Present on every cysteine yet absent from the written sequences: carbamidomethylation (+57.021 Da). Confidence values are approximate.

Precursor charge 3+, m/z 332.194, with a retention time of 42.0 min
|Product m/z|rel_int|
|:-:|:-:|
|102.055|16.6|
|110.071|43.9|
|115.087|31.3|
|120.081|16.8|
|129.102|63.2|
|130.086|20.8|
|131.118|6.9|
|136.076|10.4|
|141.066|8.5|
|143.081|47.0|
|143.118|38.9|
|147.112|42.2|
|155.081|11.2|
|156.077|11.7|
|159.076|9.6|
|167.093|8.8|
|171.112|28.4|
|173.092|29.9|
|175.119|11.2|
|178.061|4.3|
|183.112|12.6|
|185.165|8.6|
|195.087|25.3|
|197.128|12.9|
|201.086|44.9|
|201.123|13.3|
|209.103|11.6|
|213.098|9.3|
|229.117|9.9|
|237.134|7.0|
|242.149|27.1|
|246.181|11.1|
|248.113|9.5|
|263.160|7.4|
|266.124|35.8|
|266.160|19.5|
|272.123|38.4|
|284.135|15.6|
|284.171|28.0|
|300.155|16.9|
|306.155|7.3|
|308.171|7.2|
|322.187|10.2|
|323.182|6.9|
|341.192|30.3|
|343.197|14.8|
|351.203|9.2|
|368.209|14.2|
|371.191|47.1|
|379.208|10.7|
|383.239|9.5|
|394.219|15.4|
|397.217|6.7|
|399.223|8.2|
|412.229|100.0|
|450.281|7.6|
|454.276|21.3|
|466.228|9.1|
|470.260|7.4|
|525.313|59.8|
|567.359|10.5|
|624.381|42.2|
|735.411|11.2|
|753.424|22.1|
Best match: VAAEVIAGHK (confidence 0.99)
Molecular formula: C44H75N13O13 | Backbone bonds with an ion: 8 of 9 | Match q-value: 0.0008 | Observed mass: 993.560 Da
Fragment assignments:
Imm-E	102.055
Imm-H	110.071
internal-AA-CO	115.087
y1-H2O	129.102
y1-NH3	130.086
internal-AA	143.081
a2	143.118
y1	147.112
internal-GH-CO	167.093
b2	171.112
internal-AE-CO	173.092
internal-GH	195.087
internal-AE	201.086
internal-EV-CO	201.123
internal-EV	229.117
b3	242.149
y5(2+)	263.160
internal-AGH	266.124
y2-H2O	266.160
internal-AAE	272.123
y2	284.171
internal-AEV	300.155
y3-H2O	323.182
y3	341.192
a4	343.197
y7-H2O(2+)	368.209
b4	371.191
internal-IAGH	379.208
y4-H2O	394.219
y4	412.229
b5	470.260
y5	525.313
y6	624.381
y7-H2O	735.411
y7	753.424

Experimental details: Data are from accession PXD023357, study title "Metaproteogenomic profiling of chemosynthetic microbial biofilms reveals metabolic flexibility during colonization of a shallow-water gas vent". Sample details: organism: microbial mat metagenome (Epsilon- and Gammaproteobacteria); material: filamentous microbial biofilm; setting: shallow-water marine gas vent, about 3 m depth; extract: total protein, Laemmli buffer and urea, in-gel trypsin digest; method: label-free nanoLC-MS/MS, C18, Q Exactive HF, data-dependent acquisition. The sample was digested using trypsin.